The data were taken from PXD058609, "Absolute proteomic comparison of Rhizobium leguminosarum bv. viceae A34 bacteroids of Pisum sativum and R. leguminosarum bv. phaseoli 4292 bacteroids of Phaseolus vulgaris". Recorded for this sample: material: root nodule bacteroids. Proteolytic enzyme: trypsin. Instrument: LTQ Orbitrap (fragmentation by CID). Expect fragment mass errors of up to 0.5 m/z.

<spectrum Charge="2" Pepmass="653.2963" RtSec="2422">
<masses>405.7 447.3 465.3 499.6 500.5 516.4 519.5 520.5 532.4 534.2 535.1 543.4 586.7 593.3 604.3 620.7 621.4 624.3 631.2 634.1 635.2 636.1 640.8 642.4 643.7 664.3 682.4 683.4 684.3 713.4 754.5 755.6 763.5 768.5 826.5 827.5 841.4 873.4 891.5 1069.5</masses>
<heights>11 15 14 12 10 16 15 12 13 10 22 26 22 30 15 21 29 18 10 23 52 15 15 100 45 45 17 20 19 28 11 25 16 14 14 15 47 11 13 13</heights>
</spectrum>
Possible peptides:
1) VTDVQVAQDDTD (90%)
Mods: none | Elemental formula: C52H84N14O25 | Calculated mass: 1304.5732 Da | Share of listed intensity explained: 41% | Organism: Rhizobium leguminosarum | Order not shown by the fragments: V1-V4, D9-D12
Assignments: {"447.3": "y4-H2O", "465.3": "y4", "543.4": "b5", "593.3": "y5", "624.3": "b6-H2O", "642.4": "b6", "664.3": "y6", "713.4": "b7", "763.5": "y7", "841.4": "b8", "873.4": "y8-H2O", "891.5": "y8"}